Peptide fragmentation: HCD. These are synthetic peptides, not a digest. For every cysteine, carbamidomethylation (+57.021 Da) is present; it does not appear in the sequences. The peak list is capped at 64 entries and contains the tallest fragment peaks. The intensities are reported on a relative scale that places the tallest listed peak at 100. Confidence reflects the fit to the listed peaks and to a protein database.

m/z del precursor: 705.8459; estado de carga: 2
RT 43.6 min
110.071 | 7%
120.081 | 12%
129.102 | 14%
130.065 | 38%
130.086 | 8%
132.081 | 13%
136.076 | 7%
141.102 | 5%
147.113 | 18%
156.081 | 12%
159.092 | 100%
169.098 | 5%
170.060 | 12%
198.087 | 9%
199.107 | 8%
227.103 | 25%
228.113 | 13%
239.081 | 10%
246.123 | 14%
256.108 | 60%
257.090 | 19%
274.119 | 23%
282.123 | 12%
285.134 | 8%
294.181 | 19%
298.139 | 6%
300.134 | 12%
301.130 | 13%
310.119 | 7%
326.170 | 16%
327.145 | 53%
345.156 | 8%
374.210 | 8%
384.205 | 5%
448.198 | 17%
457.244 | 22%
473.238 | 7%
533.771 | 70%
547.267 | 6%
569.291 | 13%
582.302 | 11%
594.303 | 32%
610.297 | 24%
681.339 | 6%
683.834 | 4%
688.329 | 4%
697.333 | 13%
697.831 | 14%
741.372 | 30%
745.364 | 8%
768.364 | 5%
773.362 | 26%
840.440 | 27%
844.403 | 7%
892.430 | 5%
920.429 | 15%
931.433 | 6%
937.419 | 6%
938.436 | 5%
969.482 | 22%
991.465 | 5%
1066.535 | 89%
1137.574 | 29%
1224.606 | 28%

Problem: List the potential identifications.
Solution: WSAPEVFHYFK
Confidence in the match: firm
Next best: nothing close

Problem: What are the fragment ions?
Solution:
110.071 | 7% Imm-H
120.081 | 12% Imm-F
129.102 | 14% y1-H2O
130.065 | 38% none
130.086 | 8% y1-NH3
132.081 | 13% none
136.076 | 7% Imm-Y
141.102 | 5% int(AP-CO)
147.113 | 18% y1
156.081 | 12% none
159.092 | 100% Imm-W
169.098 | 5% int(AP)
170.060 | 12% none
198.087 | 9% none
199.107 | 8% int(PE-CO)
227.103 | 25% int(PE)
228.113 | 13% none
239.081 | 10% none
246.123 | 14% a2
256.108 | 60% b2-H2O
257.090 | 19% none
274.119 | 23% b2
282.123 | 12% none
285.134 | 8% int(FH)
294.181 | 19% y2
298.139 | 6% int(APE)
300.134 | 12% none
301.130 | 13% int(HY)
310.119 | 7% none
326.170 | 16% int(PEV)
327.145 | 53% b3-H2O
345.156 | 8% b3
374.210 | 8% none
384.205 | 5% int(VFH)
448.198 | 17% int(FHY)
457.244 | 22% y3
473.238 | 7% int(PEVF)
533.771 | 70% y8(2+)
547.267 | 6% int(VFHY)
569.291 | 13% y9(2+)
582.302 | 11% none
594.303 | 32% y4
610.297 | 24% int(PEVFH)
681.339 | 6% none
683.834 | 4% none
688.329 | 4% none
697.333 | 13% prec-NH3(2+)
697.831 | 14% prec-NH3(2+) iso1
741.372 | 30% y5
745.364 | 8% none
768.364 | 5% none
773.362 | 26% int(PEVFHY)
840.440 | 27% y6
844.403 | 7% none
892.430 | 5% none
920.429 | 15% none
931.433 | 6% none
937.419 | 6% none
938.436 | 5% none
969.482 | 22% y7
991.465 | 5% none
1066.535 | 89% y8
1137.574 | 29% y9
1224.606 | 28% y10

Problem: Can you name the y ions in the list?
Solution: y1, y2, y3, y4, y5, y6, y7, y8, y9 and y10.

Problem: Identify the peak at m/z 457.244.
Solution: Assignment for m/z 457.244: y3, i.e. the last 3 residues (YFK), charge 1+.

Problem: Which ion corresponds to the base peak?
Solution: The peak at m/z 159.092 is Imm-W: the immonium ion of tryptophan.

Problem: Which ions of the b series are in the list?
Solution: b2 and b3.